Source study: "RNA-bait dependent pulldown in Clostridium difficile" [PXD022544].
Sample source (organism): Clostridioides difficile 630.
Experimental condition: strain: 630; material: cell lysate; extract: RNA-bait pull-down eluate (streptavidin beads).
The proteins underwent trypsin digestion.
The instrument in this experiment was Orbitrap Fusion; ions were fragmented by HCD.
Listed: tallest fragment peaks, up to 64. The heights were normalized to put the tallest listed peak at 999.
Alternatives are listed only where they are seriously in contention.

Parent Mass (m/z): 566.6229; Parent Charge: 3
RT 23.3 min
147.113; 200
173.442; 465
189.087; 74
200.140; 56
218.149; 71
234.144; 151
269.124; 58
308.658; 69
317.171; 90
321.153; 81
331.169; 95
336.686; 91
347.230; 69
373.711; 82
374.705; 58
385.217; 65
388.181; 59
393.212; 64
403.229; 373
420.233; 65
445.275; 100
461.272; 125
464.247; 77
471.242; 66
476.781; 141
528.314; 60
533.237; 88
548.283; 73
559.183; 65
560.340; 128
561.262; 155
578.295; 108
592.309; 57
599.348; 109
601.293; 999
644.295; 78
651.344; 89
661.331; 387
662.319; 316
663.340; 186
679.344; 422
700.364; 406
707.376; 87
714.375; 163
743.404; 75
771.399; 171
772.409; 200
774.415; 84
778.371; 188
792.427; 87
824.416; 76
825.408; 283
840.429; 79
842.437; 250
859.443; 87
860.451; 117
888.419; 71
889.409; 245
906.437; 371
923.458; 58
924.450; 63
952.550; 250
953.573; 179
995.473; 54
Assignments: 147.113 is y1+, 218.149 is y2+, 445.275 is y4+, 592.309 is y5+, 663.340 is y6+, 778.371 is y7+, 906.437 is y8+, 393.212 is b3+, 464.247 is b4+, 578.295 is b5+, 679.344 is b6+, 792.427 is b7+, 200.140 is y2-H2O+, 528.314 is y5-CH4SO+, 599.348 is y6-CH4SO+, 714.375 is y7-CH4SO+, 842.437 is y8-CH4SO+, 888.419 is y8-H2O+, 889.409 is y8-NH3+, 561.262 is b5-NH3+, 661.331 is b6-H2O+, 662.319 is b6-NH3+, 331.169 is b6-H2O++, 774.415 is b7-H2O+, 651.344 is a6+, 388.181 is internal-TANT
ID: KYTANTIQDAM[+15.9949]NLAK
How sure: confident, 99%
Mods: oxidation on M11
Theoretical neutral mass: 1696.8454 Da
Matched intensity: 41%
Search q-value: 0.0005
Organism: Clostridioides difficile
Observed mass: 1696.847 Da
Residues whose order the peaks leave open: K1-T3, N12-L13
Probable co-eluting peptide: IRDTDVASEM[+15.9949]VNLSK (3+), giving 234.144 is y2+, 347.230 is y3+, 385.217 is b3+, 461.272 is y4+, 560.340 is y5+, 601.293 is b5+, 700.364 is b6+, 707.376 is y6+, 771.399 is b7+